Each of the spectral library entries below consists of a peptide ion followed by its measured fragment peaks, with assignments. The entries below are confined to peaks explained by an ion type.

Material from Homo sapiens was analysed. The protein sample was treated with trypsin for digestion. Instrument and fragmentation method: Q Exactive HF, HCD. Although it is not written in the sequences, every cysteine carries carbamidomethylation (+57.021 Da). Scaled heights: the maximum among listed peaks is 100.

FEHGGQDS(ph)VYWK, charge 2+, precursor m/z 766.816
110.072 29 imm. H
129.103 22 y1-H2O
130.087 12 y1-NH3
136.077 10 imm. Y
147.114 20 y1
159.093 15 imm. W
333.194 24 y2
396.168 10 b3-H2O
414.179 29 b3
496.257 17 y3
579.772 74 y10-H3PO4^2
595.327 9 y4
628.762 35 y10^2
717.828 100 p-H3PO4^2
939.398 21 b9-H3PO4
1021.474 22 y9-H3PO4
1102.463 15 b10-H3PO4
Conf.: 0.99

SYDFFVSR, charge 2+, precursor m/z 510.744
120.081 26 imm. F
136.076 37 imm. Y
158.093 8 y1-NH3
175.119 29 y1
223.108 100 a2
235.109 7 internal-DF-CO
251.102 12 b2
262.152 6 y2
263.103 5 internal-DF
279.098 4 internal-YD
295.146 4 internal-FF
361.220 10 y3
366.130 9 b3
410.168 4 internal-DFF
508.289 19 y4
655.356 26 y5
770.383 46 y6
Conf.: 0.99

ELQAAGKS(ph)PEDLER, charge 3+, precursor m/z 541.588
129.066 16 internal-AG
175.120 31 y1
186.124 57 internal-GK
215.140 79 a2
225.124 39 b2-H2O
243.135 21 b2
257.162 23 internal-AGK
353.183 100 b3-H2O
379.689 15 y6^2
417.248 21 y3
424.220 17 b4-H2O
506.758 38 y9-H3PO4^2
532.273 27 y4
555.747 56 y9^2
577.796 31 y11-H3PO4^2
591.266 42 y10^2
626.784 51 y11^2
682.301 24 y12-NH3^2
758.371 70 y6
827.392 85 y7-H3PO4
925.367 15 y7
Conf.: 0.99

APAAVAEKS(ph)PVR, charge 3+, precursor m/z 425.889
141.103 46 a2
169.098 37 b2
175.120 29 y1
240.135 26 b3
242.151 14 internal-AAV
339.204 13 internal-PAAV
371.242 40 y3
402.209 100 y11^3
433.712 18 y7^2
440.263 38 y4-H3PO4
469.777 12 y9-H3PO4^2
483.247 13 y8^2
505.295 41 y10-H3PO4^2
518.766 27 y9^2
553.822 15 y11-H3PO4^2
554.284 43 y10^2
602.810 12 y11^2
768.439 18 y7-H3PO4
866.416 13 y7
Conf.: 0.99

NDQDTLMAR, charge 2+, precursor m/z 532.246
158.092 11 y1-NH3
175.119 100 y1
377.197 10 y3
490.285 7 y4
591.327 12 y5
706.352 15 y6
834.414 7 y7
Conf.: 0.99

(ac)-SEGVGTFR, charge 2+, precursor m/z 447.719
120.081 98 imm. F
158.092 20 y1-NH3
175.119 100 y1
241.082 15 b2-H2O
316.115 15 b3
480.255 43 y4
636.348 20 y6
Conf.: 0.99